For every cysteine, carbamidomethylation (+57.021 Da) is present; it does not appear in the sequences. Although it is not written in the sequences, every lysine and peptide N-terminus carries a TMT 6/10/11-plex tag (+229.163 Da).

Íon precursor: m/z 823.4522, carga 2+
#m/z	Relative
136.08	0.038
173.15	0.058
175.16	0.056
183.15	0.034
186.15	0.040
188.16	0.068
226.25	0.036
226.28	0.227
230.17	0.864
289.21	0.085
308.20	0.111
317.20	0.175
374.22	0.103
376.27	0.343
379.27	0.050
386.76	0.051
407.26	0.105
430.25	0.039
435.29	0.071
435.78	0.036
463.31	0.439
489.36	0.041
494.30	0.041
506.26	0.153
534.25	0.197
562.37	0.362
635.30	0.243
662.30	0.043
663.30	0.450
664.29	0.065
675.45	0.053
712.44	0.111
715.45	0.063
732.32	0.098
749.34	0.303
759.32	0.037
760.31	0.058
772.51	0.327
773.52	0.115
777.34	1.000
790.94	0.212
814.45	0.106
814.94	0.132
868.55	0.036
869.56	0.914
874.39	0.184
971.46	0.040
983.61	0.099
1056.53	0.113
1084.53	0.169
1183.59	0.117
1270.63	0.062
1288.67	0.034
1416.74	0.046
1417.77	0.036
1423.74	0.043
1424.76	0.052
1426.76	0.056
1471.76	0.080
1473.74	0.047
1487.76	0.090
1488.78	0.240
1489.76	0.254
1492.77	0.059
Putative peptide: SGCENPPIVSK
ID confidence: 0.99
Modifications: only the fixed ones
Formula: C65[13C]8H122N16[15N]2O22S
Mass error: -0.8 ppm
Share of listed intensity explained: 74%
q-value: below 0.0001
Protein match: TOX high mobility group box family member 4 (TOX4, O94842)
Organism: Homo sapiens
Peak assignments: 230.17 [whole tag]; 289.21 [a1]; 308.20 [PPI internal]; 317.20 [b1]; 374.22 [b2]; 376.27 [y1]; 386.76 [y5 2+]; 407.26 [PPIV internal]; 435.29 [y6 2+]; 463.31 [y2]; 506.26 [a3]; 534.25 [b3]; 562.37 [y3]; 635.30 [a4]; 663.30 [b4]; 675.45 [y4]; 749.34 [a5]; 759.32 [b5-H2O]; 760.31 [b5-NH3]; 772.51 [y5]; 777.34 [b5]; 814.45 [prec-H2O 2+]; 814.94 [prec-NH3 2+]; 869.56 [y6]; 874.39 [b6]; 983.61 [y7]; 1056.53 [a8]; 1084.53 [b8]; 1183.59 [b9]; 1270.63 [b10]

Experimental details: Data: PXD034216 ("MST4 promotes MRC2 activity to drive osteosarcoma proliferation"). The sample was sourced from Homo sapiens. Sample details: strain: SaOS-2; material: osteosarcoma cells; tmt mix: MST4 overexpression and empty vector control, three replicates each. Protease for the digest: trypsin. Mass spectrometer: Orbitrap Fusion. Fragmentation method: HCD.